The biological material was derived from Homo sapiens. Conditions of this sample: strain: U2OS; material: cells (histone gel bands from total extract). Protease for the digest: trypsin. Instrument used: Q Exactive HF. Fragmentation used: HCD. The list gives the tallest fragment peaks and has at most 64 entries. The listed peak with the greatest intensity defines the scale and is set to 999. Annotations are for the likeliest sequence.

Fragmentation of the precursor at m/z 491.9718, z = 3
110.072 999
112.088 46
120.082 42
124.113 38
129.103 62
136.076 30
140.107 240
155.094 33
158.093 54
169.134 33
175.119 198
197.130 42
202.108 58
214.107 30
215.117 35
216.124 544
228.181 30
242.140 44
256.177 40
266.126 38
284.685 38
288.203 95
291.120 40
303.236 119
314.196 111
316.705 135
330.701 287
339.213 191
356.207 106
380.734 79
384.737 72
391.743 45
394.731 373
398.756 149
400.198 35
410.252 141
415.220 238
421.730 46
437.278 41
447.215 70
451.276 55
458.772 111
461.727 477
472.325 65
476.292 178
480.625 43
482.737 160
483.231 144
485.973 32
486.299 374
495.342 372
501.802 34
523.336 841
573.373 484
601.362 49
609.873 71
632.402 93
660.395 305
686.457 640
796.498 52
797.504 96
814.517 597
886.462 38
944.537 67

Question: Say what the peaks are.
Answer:
  175.12 y1
  288.20 y2
  472.33 y3
  573.37 y4
  686.46 y5
  814.52 y6
  476.29 y7^2+
  609.87 y10^2+
  256.18 b2
  410.25 b4
  523.34 b5
  660.40 b6
  330.70 b6^2+
  394.73 b7^2+
  451.28 b8^2+
  501.80 b9^2+
  158.09 y1-NH3
  398.76 y6-H2O^2+
  601.36 y10-NH3^2+
  228.18 a2
  495.34 a5
  632.40 a6
  485.97 parent-H2O^3+
  486.30 parent-NH3^3+
  169.13 internal VP-CO
  197.13 internal VP
  266.13 internal HQ
  110.07 H immonium
  112.09 R-NH3 immonium

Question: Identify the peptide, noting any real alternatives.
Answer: RVPGLHQLTK(+56.03)LR
Reliability: probable, 90%